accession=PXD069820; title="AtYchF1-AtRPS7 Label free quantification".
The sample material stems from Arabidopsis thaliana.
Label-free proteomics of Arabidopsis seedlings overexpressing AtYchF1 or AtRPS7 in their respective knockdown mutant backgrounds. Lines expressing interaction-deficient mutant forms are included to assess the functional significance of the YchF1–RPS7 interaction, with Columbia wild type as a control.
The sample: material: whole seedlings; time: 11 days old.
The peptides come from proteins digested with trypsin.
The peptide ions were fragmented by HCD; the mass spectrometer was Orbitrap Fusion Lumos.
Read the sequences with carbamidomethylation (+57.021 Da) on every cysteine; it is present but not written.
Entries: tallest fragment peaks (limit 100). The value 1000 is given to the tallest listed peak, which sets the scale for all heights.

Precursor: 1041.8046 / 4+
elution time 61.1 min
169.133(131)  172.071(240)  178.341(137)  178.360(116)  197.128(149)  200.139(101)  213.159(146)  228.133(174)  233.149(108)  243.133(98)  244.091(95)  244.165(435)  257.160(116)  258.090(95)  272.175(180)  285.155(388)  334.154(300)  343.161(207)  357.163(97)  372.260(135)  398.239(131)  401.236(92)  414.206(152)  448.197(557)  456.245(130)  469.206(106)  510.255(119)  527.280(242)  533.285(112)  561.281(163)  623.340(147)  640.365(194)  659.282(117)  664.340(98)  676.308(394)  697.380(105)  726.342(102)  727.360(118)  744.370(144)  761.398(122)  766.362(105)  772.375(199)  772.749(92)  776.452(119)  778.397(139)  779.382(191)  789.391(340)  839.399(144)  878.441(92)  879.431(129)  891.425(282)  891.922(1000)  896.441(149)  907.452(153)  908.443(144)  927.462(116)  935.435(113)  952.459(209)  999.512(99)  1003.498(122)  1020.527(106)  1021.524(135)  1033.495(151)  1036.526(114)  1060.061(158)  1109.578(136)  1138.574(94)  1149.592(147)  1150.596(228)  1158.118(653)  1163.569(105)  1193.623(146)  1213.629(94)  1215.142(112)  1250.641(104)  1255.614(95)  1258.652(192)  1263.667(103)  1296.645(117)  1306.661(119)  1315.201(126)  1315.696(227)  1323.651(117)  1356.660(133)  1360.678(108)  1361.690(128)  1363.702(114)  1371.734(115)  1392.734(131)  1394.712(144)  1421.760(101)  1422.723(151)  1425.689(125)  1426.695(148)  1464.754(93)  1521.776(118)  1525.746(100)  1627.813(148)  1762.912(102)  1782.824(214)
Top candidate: GNILELGPENASQVILSNPVLNEGALEELMKDQYLKPK (confidence 99%)
Modifications: none; Calculated monoisotopic mass: 4163.1824 Da; Precursor error: +1.7 ppm; Share of listed intensity explained: 32%; Backbone bonds with an ion: 21 of 37; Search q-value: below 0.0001; Measured neutral mass: 4163.189 Da; Order taken from the database: G1-N2, P8-Q13, N22-E23, G24-L26, E28-D32, Q33-L35, P37-K38
Peak labels: b2 at 172.071, y2 at 244.165, a3 at 257.160, b3 at 285.155, y3 at 372.260, b4 at 398.239, int. VLNE at 456.245, b5-NH3 at 510.255, b5 at 527.280, b6-NH3 at 623.340, b6 at 640.365, b7 at 697.380, y12++ at 761.398, y6 at 776.452, y17++ at 1003.498, y18++ at 1060.061, y19++ at 1109.578, y20-NH3++ at 1149.592, y20++ at 1158.118, y21++ at 1215.142, y22++ at 1258.652, y23-NH3++ at 1306.661, y23++ at 1315.201, y23++ 13C at 1315.696, b13 at 1323.651, y24++ at 1371.734, y11 at 1392.734, b14 at 1422.723, y12 at 1521.776, y15 at 1762.912